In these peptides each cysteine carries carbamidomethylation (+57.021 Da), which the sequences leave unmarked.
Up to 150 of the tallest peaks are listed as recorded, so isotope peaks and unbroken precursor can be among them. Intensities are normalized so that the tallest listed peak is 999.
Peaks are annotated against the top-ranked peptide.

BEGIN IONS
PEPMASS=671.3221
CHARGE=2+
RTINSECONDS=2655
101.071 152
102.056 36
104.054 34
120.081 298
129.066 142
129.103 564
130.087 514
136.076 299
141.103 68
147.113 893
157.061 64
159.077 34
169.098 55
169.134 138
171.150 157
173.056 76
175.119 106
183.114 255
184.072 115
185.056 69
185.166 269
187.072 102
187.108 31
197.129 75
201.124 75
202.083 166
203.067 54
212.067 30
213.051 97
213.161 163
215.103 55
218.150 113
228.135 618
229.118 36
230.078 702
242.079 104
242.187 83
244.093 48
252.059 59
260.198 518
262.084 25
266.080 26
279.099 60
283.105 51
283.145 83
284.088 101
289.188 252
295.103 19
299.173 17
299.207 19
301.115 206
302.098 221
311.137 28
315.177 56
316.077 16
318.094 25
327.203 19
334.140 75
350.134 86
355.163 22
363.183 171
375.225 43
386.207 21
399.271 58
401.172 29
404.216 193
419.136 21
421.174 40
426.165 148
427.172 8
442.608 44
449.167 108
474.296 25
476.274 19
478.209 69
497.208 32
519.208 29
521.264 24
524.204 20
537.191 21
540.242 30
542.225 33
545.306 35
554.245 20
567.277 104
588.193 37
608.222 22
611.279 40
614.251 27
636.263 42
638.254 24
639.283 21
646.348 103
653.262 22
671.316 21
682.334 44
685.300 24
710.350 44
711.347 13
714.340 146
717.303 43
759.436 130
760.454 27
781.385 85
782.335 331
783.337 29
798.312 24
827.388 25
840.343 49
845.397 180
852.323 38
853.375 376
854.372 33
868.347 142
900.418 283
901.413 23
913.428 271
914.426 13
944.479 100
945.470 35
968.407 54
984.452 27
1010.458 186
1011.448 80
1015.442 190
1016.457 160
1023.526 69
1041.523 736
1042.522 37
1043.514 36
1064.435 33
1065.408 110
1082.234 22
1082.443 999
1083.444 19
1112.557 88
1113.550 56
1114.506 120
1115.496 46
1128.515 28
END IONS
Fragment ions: 147.113 = y_1 | 218.150 = y_2 | 289.188 = y_3 | 404.216 = y_4 | 567.277 = y_5 | 714.340 = y_6 | 900.418 = y_8 | 1015.442 = y_9 | 1114.506 = y_10 | 129.066 = b_2 | 228.135 = b_3 | 327.203 = b_4 | 129.103 = y_1-H2O | 130.087 = y_1-NH3 | 201.124 = y_2-NH3 | 386.207 = y_4-H2O | 101.071 = a_2 | 299.207 = a_4 | 671.316 = parent^2 | 284.088 = int. DGE-H2O | 302.098 = int. DGE | 334.140 = int. GEF | 350.134 = int. YDA | 421.174 = int. YDAA | 426.165 = int. FYD | 449.167 = int. DGEF | 497.208 = int. GEFY | 102.056 = immonium E | 120.081 = immonium F | 136.076 = immonium Y
Match: GAVVDGEFYDAAK (confident)
Chemical formula: C60H88N14O21 | Theoretical neutral mass: 1340.6248 Da | Precursor error: +3.6 ppm | Bonds covered: 10 of 12 | Source protein: Large ribosomal subunit protein uL10 (rplJ, A0AA87NLT9) | Residues: 113-125 | Precursor neutral mass: 1340.630 Da

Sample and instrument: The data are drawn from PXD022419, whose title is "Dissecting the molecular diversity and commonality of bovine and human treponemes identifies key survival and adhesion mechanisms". The sample: organism: Treponema sp. T19; material: cell pellet. Cleavage enzyme: trypsin. Note that the instrument was Q Exactive.